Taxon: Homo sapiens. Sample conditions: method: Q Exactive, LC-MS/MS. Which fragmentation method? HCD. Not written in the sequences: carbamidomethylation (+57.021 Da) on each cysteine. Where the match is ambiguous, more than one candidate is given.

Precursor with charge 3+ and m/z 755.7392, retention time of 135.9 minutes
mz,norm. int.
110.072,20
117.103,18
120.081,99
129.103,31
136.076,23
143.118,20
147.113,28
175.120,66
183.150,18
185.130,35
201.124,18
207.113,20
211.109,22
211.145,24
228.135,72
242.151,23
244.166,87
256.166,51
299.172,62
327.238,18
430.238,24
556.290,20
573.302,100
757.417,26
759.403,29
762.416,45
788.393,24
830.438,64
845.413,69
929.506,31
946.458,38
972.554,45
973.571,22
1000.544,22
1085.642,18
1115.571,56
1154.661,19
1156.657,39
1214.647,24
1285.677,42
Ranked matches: {"LVSHPEVPLISFTGSQPTAER": "90%"}
Bonds covered: 9 of 20 | Source protein: 2-aminomuconic semialdehyde dehydrogenase (ALDH8A1, Q9H2A2) | Protein positions: 218-238 | Observed mass: 2264.196 Da
Peak annotations: 110.072 is H immonium; 120.081 is F immonium; 175.120 is y1; 430.238 is b8++; 573.302 is y5; 762.416 is b7; 788.393 is y7; 845.413 is y8; 946.458 is y9; 972.554 is b9; 1085.642 is b10; 1154.661 is b11-H2O